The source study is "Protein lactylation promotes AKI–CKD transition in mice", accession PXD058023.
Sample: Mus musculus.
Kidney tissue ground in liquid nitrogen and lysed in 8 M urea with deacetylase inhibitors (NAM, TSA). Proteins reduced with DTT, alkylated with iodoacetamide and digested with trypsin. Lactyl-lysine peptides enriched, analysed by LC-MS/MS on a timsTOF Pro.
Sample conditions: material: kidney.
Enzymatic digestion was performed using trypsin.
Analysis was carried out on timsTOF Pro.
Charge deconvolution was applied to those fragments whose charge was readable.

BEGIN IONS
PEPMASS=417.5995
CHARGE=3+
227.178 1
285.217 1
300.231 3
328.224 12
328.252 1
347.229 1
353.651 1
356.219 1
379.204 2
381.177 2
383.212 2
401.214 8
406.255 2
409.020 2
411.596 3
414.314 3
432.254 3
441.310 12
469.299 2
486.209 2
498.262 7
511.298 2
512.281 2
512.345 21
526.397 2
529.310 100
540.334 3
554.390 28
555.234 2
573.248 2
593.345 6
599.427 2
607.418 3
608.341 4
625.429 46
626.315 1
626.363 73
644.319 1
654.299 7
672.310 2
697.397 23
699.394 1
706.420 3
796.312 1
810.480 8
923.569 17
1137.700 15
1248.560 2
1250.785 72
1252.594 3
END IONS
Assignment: IK[+86.0368]IIAPPERK - 55%
Observed mass: 1249.777 Da
Ions assigned: y4 529.310, y5 626.363, precursor 1250.785, b5 625.429, b4 554.390, y6 697.397, int(K[+86.0368]IIA) 512.345, y8 923.569, y9 1137.700, b2 328.224, b3 441.310, y7 810.480, a2 300.231, b5-H2O 607.418, y3 432.254, precursor-H2O+++ 411.596, y4-NH3 512.281, a4 526.397, y4-H2O 511.298